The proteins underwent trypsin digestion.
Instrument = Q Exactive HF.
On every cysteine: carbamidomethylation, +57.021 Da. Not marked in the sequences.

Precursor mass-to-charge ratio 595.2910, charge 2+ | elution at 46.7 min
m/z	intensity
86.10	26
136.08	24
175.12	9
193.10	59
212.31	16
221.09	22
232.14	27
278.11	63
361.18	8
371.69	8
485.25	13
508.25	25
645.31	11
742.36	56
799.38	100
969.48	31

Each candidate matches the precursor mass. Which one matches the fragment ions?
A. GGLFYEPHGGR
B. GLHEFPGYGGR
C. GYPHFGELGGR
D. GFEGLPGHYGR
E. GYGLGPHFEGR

E. Match counts for b and y ions: 2 for A, 2 for B, 5 for C, 2 for D and 12 for E.

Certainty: 99%
Ions assigned: 86.10: Imm-L/I, 136.08: Imm-Y, 175.12: y1, 193.10: a2, 221.09: b2, 232.14: y2, 278.11: b3, 361.18: y3, 371.69: y6^2, 485.25: y9^2, 508.25: y4, 645.31: y5, 742.36: y6, 799.38: y7, 969.48: y9